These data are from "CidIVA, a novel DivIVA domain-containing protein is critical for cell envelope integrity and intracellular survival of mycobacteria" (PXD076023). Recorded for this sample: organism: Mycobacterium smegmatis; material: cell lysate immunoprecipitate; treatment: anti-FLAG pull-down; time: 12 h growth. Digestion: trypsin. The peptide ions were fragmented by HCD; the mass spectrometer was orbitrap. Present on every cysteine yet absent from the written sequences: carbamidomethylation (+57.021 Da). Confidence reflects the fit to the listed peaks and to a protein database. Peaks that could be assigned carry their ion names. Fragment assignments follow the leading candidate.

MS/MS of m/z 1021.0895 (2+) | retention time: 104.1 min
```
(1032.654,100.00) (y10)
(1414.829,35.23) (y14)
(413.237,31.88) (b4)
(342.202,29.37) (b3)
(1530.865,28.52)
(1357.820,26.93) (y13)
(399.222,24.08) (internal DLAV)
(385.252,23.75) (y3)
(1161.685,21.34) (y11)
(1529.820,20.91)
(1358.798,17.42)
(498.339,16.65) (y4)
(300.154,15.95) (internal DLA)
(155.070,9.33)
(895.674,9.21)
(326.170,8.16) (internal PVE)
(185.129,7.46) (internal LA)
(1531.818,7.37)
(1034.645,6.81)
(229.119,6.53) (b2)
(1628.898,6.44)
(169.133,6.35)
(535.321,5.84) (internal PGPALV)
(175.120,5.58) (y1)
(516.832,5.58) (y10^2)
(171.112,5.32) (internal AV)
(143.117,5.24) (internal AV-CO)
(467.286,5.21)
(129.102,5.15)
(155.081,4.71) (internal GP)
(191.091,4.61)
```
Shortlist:
1. LDLAVDGPVEPGPALVLPLR - 0.99
Error: +1.2 ppm
Explained intensity: 75%
Backbone bonds with an ion: 10 of 19
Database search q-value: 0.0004
Stretches of unproven order: L1-D2, V5-D6, P8-V9, P11-V16, P18-L19